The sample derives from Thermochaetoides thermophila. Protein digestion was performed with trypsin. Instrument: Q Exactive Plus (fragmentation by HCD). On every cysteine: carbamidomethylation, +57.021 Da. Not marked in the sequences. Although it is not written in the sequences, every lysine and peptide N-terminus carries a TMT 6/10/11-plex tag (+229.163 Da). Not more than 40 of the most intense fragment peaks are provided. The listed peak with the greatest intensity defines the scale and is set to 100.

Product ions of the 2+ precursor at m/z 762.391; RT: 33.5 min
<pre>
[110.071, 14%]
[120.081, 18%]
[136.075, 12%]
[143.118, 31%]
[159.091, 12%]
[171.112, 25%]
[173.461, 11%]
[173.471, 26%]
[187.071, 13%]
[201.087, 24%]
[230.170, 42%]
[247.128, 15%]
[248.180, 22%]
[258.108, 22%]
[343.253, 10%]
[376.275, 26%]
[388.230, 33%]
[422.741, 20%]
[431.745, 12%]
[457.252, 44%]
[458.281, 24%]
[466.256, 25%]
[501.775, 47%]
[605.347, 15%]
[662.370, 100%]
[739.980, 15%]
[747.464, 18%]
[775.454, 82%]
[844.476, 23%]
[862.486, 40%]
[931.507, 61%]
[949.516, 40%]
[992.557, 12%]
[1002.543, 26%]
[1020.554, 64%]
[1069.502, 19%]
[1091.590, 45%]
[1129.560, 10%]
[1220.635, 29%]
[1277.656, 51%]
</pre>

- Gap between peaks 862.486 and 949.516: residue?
  For a gap of 87.030, the match is serine (S), with residue mass 87.032.

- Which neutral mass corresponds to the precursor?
  The m/z less the proton mass (1.00728), all multiplied by 2, is 1522.767 Da.

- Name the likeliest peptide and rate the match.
  LDFGLSSAAEGLD - 99%

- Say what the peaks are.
  247.128 [y2], 343.253 [b1], 458.281 [b2], 605.347 [b3], 662.370 [b4], 775.454 [b5], 862.486 [b6], 949.516 [b7], 1020.554 [b8], 1091.590 [b9], 1220.635 [b10], 1277.656 [b11], 844.476 [b6-H2O], 931.507 [b7-H2O], 1002.543 [b8-H2O], 747.464 [a5], 992.557 [a8], 143.118 [GL-CO internal], 171.112 [GL internal], 187.071 [EG internal], 201.087 [AE internal], 258.108 [AEG internal], 120.081 [immonium F], 230.170 [intact tag]

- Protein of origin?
  Glucose-6-phosphate 1-epimerase (CTHT_0058850, G0SCY8, Chaetomium thermophilum), residues 132 to 144.

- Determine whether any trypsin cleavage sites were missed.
  No, none.